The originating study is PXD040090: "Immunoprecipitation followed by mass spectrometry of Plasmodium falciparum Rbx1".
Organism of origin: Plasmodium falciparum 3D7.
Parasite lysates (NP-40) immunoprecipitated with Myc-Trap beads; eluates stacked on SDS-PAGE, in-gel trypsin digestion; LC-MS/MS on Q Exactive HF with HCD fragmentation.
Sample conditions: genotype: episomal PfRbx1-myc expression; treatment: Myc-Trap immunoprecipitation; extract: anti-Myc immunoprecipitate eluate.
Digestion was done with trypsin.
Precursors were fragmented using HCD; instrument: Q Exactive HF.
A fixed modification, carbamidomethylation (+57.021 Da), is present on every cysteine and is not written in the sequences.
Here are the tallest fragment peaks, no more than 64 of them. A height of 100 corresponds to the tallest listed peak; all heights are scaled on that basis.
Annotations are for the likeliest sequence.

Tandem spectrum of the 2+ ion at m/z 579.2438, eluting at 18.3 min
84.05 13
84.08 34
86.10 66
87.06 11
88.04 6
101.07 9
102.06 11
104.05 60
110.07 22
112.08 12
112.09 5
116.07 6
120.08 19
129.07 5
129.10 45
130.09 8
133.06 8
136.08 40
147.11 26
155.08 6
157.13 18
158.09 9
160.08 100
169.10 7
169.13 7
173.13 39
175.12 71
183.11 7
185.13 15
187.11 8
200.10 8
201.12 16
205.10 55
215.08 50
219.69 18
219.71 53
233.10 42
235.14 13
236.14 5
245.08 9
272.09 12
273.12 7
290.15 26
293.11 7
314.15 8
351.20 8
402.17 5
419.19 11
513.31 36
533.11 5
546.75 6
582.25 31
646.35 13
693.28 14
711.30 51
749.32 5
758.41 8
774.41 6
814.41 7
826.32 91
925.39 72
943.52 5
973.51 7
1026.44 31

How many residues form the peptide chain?
It has 9 residues.

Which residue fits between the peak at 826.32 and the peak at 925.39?
The two peaks differ by 99.07; this matches valine (V), residue mass 99.07.

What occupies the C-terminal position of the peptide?
R = arginine.

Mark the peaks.
175.12 [y1 +R], 290.15 [y2 +D], 419.19 [y3 +E], 582.25 [y4 +Y], 711.30 [y5 +E], 826.32 [y6 +D], 925.39 [y7 +V], 1026.44 [y8 +T], 233.10 [b2 +MT], 158.09 [y1-NH3], 273.12 [y2-NH3], 402.17 [y3-NH3], 693.28 [y5-H2O], 215.08 [b2-H2O], 314.15 [b3-H2O], 205.10 [a2], 173.13 [internal TV-CO], 183.11 [internal TV-H2O], 201.12 [internal TV], 245.08 [internal DE], 293.11 [internal EY], 84.05 [Imm-E-H2O], 88.04 [Imm-D], 102.06 [Imm-E], 104.05 [Imm-M], 112.09 [Imm-R-NH3], 136.08 [Imm-Y]

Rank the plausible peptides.
MTVDEYEDR
How sure: near certain

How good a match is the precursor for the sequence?
Using the theoretical m/z of 579.2426, one obtains an error of +2.1 ppm.